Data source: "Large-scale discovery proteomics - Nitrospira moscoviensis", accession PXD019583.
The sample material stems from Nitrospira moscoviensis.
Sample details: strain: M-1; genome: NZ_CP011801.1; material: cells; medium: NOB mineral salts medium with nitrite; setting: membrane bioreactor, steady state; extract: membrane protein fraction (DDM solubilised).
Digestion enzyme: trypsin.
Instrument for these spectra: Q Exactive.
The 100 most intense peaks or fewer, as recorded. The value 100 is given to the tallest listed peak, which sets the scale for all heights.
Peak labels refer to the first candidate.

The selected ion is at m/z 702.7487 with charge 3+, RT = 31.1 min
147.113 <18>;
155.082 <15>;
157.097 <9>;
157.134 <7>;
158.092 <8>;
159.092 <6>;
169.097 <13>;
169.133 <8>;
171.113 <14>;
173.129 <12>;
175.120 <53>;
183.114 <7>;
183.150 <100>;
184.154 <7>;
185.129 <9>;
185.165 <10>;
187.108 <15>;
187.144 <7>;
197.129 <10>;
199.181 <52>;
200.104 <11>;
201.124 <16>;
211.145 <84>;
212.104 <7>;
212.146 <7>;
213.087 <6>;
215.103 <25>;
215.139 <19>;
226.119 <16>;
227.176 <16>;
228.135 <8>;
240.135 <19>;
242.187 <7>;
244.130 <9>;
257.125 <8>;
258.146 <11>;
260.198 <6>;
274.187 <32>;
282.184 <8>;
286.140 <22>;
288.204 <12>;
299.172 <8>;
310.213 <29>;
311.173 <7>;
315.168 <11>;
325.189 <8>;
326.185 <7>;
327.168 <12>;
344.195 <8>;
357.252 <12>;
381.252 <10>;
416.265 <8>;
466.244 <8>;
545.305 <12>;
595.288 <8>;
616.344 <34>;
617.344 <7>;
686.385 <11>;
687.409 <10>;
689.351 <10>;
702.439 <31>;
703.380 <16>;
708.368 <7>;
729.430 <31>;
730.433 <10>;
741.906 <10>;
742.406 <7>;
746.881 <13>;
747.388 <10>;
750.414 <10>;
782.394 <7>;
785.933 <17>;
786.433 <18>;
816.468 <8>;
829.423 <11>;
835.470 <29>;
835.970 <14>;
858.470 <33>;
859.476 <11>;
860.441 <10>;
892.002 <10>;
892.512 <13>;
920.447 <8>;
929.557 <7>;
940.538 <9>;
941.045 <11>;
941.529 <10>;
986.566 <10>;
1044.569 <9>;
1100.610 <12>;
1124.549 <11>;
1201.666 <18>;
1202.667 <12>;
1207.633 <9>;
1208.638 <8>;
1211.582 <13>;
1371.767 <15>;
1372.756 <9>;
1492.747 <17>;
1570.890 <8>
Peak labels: y1-NH3 at 158.092; y1 at 175.120; a2 at 199.181; b2 at 227.176; int(AQG) at 257.125; y2 at 288.204; int(VAQ) at 299.172; int(PLV) at 310.213; int(TNK-H2O) at 326.185; int(TNK) at 344.195; int(PLVA) at 381.252; y3 at 416.265; y4 at 545.305; y5 at 616.344; y5+i at 617.344; y12^2 at 686.385; y6 at 729.430; y6+i at 730.433; y13-NH3^2 at 741.906; y13-NH3^2+i at 742.406; y13^2 at 750.414; y14^2 at 785.933; y14^2+i at 786.433; y15^2 at 835.470; y15^2+i at 835.970; y7 at 858.470; y7+i at 859.476; y16^2 at 892.002; y17^2 at 940.538; y17^2+i at 941.045; y8 at 986.566; y9 at 1100.610; y10 at 1201.666; y10+i at 1202.667; y12 at 1371.767
Ranking: {"LLPLVAQGLTNKEIAEQLR": 0.99}
From protein: Transcriptional regulatory protein DevR (DosR) (devR, A0A0K2G7M3) | Protein positions: 166-184 | Protein's organism: Nitrospira moscoviensis
Another precursor seems to contribute: ASVGVIGGSGLYDIEGLKDVR [z=3] - b3 at 258.146; y2 at 274.187; b4 at 315.168; y9 at 1044.569; y10 at 1207.633